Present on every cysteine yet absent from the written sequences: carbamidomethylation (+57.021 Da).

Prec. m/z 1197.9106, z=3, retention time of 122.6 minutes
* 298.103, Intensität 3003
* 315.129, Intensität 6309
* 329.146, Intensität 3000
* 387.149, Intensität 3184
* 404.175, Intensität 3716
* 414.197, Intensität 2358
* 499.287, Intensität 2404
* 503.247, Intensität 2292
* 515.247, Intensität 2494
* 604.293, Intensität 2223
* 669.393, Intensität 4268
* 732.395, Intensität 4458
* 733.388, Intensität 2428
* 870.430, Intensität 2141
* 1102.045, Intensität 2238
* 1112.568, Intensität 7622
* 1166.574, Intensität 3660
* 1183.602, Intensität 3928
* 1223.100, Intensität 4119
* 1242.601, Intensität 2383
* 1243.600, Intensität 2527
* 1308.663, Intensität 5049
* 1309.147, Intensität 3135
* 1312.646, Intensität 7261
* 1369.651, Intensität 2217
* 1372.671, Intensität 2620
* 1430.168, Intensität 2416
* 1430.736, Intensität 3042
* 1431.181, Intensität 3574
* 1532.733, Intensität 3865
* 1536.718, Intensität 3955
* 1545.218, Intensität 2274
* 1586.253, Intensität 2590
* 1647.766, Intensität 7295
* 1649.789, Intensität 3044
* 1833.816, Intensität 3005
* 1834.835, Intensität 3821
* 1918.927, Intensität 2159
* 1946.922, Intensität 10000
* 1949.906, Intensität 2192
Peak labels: 315.129 -> GQE internal; 329.146 -> y3-H2O; 387.149 -> y4-NH3; 404.175 -> y4; 414.197 -> VGQE internal; 499.287 -> IKQE internal; 503.247 -> y5; 515.247 -> b6; 604.293 -> y6; 870.430 -> b9; 1102.045 -> b20^2; 1112.568 -> b11; 1166.574 -> b21^2; 1183.602 -> b12; 1223.100 -> b22^2; 1242.601 -> y12-H2O; 1243.600 -> y12-H2O 13C; 1312.646 -> b13; 1369.651 -> b14; 1372.671 -> b25^2; 1430.168 -> b26^2; 1431.181 -> y25-NH3^2; 1532.733 -> b15; 1536.718 -> b28-NH3^2; 1545.218 -> b28^2; 1586.253 -> b29-NH3^2; 1647.766 -> b16; 1833.816 -> b17; 1918.927 -> a18; 1946.922 -> b18
Candidate peptides:
1. SGGAELAQRLEAEGYDWIKQELGIEDETVGQEA [0.99]
Modified residues: none
Molecular formula: C154H239N41O58
Intensity explained: 76%
From protein: YurY (BATR1942_14270, A0ABN3ZCF9)
Residues: 229-261
Protein's organism: Bacillus atrophaeus
Precursor neutral mass: 3590.710 Da
Residues the ladder does not order: S1-L6, A7-R9, L10-E11, K19-Q20, G23-E25, G30-A33

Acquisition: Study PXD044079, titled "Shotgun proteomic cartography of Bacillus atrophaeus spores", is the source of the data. Taxon: Bacillus atrophaeus ATCC 9372. Shotgun proteomics was used to catalogue the proteome of Bacillus atrophaeus spores, a biological indicator used to test decontamination procedures. Four spore protein samples were analysed. Conditions of this sample: strain: ATCC 9372; material: spores; extract: SDS-PAGE single band, trypsin digest. Proteolytic enzyme: trypsin. Measured on Q Exactive HF.